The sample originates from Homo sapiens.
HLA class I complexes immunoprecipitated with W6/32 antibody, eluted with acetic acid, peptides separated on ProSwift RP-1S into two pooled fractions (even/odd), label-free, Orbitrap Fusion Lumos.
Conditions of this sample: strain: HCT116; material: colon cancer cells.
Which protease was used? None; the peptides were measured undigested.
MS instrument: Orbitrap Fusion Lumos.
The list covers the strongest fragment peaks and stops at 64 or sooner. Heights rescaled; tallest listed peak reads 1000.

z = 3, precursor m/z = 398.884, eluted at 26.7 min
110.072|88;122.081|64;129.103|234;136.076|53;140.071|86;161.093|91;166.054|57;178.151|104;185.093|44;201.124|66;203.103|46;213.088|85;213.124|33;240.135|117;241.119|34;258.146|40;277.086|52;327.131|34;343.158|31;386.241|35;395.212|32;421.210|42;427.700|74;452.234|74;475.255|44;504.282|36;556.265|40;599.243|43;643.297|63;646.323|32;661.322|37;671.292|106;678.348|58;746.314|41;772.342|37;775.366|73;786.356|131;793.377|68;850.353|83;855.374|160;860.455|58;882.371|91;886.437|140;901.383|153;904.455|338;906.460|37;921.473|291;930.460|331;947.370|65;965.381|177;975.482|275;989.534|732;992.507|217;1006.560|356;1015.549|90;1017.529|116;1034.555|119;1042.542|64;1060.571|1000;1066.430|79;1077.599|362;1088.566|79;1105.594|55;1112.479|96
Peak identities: 161.093: y(2); 258.146: b(2); 386.241: b(3); 678.348: b(5); 921.473: b(7); 1034.555: b(8); 1105.594: b(9); 240.135: b(2)-H2O; 241.119: b(2)-NH3; 661.322: b(5)-NH3; 395.212: b(6)-NH3++; 452.234: b(7)-H2O++; 1017.529: b(8)-NH3; 1088.566: b(9)-NH3; 1006.560: a(8); 1077.599: a(9); 136.076: immonium Y
Proposed sequence: KEKYEKDIAA - 0.99
Modifications: none | Calculated mass: 1193.6292 Da | Bond coverage: 6 of 9 | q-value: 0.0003 | Observed mass: 1193.630 Da